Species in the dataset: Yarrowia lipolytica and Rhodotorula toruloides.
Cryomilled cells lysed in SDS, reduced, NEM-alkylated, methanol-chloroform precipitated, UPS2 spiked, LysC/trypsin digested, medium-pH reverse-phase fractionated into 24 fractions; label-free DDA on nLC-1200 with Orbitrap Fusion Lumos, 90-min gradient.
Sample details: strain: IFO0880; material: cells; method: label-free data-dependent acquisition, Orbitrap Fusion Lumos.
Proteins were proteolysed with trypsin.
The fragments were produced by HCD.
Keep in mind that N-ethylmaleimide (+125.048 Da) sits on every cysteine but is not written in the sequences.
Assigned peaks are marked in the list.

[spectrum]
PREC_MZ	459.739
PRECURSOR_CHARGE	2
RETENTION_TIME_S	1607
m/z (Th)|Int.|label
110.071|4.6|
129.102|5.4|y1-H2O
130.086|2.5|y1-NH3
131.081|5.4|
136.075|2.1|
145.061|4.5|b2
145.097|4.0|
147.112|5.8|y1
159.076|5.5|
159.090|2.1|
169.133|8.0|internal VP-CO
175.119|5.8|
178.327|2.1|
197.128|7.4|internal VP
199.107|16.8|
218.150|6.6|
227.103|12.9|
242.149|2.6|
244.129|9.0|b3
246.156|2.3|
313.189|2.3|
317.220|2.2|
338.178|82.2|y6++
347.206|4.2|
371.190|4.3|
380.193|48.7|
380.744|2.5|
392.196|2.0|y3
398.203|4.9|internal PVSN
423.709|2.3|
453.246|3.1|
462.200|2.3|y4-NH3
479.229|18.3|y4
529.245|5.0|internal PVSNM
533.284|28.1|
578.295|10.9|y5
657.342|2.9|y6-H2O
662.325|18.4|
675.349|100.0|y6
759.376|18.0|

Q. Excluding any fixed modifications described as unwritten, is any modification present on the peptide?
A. Nope.

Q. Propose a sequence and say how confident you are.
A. {"SGVPVSNMK": 0.99}

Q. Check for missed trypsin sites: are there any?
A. Zero.

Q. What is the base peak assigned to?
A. It is y6 at m/z 675.349: the last 6 residues (PVSNMK), charge 1+.

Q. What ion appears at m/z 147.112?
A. m/z 147.112, ion y1, the last residue (K), charge 1+.